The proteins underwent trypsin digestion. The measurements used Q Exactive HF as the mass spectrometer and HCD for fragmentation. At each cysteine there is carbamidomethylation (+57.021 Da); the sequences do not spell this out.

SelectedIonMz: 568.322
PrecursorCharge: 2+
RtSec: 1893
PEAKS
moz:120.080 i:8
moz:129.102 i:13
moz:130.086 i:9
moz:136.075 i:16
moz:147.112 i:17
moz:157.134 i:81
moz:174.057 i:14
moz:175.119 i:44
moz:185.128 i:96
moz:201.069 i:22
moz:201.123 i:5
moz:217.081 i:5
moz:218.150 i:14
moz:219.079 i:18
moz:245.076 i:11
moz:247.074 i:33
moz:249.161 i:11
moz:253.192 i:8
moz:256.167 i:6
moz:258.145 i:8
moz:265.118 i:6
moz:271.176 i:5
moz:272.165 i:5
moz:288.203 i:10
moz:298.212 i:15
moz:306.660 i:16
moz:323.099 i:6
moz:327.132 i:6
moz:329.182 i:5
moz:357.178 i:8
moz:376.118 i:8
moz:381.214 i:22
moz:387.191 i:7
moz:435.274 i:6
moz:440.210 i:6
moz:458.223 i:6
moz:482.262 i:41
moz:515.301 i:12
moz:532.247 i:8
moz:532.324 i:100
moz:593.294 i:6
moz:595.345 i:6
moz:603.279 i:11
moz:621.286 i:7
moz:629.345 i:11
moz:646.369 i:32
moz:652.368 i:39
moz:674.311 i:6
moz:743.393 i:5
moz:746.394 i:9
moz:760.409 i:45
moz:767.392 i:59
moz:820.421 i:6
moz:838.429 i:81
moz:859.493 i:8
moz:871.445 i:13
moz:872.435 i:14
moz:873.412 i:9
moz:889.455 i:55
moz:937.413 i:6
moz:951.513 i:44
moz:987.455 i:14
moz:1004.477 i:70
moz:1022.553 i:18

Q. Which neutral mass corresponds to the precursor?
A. 1134.629 Da; that is (m/z − 1.00728) times 2.

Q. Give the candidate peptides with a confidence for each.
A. LALADGITYAK 0.99

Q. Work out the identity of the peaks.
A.
y1-H2O: 129.102
y1-NH3: 130.086
imm(Y): 136.075
y1: 147.112
a2: 157.134
b2: 185.128
y2-NH3: 201.123
y2: 218.150
int(ALA): 256.167
int(TY): 265.118
b3: 298.212
int(LADG): 357.178
y3: 381.214
y4: 482.262
y5: 595.345
y6: 652.368
y7: 767.392
y8-H2O: 820.421
y8: 838.429
y9: 951.513
y10: 1022.553

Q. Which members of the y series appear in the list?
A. y1, y2, y3, y4, y5, y6, y7, y8, y9 and y10.

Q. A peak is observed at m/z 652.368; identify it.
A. m/z 652.368 corresponds to y6, i.e. the last 6 residues (GITYAK), charge 1+.

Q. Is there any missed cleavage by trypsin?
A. None were missed.

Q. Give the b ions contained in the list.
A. b2 and b3.